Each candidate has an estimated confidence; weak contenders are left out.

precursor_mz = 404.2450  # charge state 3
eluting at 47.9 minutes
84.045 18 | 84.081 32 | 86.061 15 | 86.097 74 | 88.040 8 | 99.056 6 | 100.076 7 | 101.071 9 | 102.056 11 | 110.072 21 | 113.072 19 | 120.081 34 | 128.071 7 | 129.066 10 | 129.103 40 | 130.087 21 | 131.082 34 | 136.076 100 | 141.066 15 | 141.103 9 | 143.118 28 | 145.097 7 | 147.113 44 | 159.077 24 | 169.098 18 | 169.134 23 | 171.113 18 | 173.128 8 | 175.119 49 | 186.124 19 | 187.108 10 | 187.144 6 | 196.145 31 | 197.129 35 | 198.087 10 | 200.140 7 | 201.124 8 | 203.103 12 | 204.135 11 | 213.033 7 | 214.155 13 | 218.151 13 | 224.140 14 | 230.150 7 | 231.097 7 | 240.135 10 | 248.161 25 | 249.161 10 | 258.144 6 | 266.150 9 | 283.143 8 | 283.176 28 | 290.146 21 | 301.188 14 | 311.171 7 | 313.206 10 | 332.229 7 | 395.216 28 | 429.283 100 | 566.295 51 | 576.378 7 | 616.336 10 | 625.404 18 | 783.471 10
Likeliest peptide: GTGIVSAPVPK[Carbamidomethyl]K
ID confidence: fair
Explained peaks:
84.081: imm K-NH3
86.097: imm L/I
129.103: y_1-H2O
130.087: y_1-NH3
131.082: a_2
141.066: b_2-H2O
147.113: y_1
159.077: b_2
198.087: b_3-H2O
240.135: internal VSA-H2O
258.144: internal VSA
311.171: b_4-H2O
313.206: y_5++
332.229: y_2
429.283: y_3
625.404: y_5
783.471: y_7

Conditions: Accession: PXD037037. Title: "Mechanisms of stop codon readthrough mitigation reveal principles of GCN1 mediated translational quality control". Organisms in this study: Caenorhabditis elegans and Homo sapiens. Peptides were produced with trypsin as the protease. The fragmentation method was HCD, and the measurements were made on Q Exactive HF.